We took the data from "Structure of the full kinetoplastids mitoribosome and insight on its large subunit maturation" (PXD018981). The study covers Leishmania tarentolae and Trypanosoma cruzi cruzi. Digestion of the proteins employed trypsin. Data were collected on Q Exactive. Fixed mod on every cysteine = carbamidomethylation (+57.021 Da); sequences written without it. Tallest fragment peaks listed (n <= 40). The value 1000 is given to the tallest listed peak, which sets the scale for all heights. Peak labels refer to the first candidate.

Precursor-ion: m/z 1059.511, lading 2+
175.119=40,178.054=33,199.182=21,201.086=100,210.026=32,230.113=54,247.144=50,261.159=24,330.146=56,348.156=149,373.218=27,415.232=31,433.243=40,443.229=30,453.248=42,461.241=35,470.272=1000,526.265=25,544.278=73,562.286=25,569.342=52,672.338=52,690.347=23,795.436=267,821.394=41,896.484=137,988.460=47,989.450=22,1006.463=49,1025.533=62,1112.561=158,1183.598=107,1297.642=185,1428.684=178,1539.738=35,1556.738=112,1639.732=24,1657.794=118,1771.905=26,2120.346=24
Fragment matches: 175.12 y1, 201.09 b2, 230.11 int(TQ), 261.16 int(FL), 330.15 b3-H2O, 348.16 b3, 373.22 y3, 433.24 a4, 443.23 b4-H2O, 453.25 y4-NH3, 461.24 b4, 470.27 y4, 544.28 b5-H2O, 562.29 b5, 569.34 y5, 672.34 b6-H2O, 690.35 b6, 795.44 y7, 821.39 b7, 896.48 y8, 988.46 b9-H2O, 989.45 b9-NH3, 1006.46 b9, 1025.53 y9, 1112.56 y10, 1183.60 y11, 1297.64 y12, 1428.68 y13, 1556.74 y14, 1657.79 y15
ID: EAFLTQMNASETPEVPPTR
How sure: high, 99%
Not ruled out: n/a
Elemental formula: C91H144N24O32S; Theoretical neutral mass: 2117.0099 Da; Matched intensity: 92%; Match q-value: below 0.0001; Species: Leishmania tarentolae; Neutral mass: 2117.007 Da